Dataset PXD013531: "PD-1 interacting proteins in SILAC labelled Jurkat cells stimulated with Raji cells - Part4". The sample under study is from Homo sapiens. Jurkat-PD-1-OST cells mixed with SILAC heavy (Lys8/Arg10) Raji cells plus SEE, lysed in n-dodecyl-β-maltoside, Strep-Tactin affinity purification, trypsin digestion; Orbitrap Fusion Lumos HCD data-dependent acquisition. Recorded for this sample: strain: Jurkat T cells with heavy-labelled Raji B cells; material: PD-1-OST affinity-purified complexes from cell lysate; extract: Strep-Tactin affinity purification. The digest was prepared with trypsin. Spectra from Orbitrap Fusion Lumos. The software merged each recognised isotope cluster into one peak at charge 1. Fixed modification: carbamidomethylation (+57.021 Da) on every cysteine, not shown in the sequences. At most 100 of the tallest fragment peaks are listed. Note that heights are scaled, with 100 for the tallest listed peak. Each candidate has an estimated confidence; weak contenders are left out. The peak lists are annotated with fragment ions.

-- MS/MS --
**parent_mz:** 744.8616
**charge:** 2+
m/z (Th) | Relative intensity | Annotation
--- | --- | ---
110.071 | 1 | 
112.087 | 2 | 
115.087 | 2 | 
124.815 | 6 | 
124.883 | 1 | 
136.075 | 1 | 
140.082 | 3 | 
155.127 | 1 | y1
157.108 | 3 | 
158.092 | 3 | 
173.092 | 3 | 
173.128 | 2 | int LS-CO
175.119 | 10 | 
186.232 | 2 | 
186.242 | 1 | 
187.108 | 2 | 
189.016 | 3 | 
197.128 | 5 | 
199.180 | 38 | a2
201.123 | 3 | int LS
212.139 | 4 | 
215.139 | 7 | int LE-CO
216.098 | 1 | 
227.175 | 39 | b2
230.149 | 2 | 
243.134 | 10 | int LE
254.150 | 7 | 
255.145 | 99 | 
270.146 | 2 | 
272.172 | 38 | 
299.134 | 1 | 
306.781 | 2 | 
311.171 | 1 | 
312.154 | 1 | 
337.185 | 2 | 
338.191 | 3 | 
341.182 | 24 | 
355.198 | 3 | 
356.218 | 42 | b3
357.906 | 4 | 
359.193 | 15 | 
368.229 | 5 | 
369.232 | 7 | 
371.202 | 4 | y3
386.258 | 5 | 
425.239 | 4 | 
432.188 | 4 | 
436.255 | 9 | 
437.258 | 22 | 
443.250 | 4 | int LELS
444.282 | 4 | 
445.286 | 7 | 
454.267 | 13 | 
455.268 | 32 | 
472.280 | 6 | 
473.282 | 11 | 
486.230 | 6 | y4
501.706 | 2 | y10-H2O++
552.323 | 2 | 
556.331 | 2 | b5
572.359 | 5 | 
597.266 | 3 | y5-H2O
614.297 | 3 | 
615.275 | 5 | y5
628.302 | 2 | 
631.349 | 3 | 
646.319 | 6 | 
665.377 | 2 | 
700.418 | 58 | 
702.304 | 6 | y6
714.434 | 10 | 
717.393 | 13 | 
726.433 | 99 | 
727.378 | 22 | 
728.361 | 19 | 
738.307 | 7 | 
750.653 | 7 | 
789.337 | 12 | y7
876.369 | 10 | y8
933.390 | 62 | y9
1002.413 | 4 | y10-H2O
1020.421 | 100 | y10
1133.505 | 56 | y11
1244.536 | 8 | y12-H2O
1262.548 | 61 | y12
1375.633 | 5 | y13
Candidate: ILELSGSSSEDSEK(+8.01) - 99%
PTMs: a heavy SILAC label on K14; Formula: C54[13C]6H101N13[15N]2O28; Calculated monoisotopic mass: 1487.7082 Da; Explained intensity: 43%; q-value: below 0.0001; Observed mass: 1487.709 Da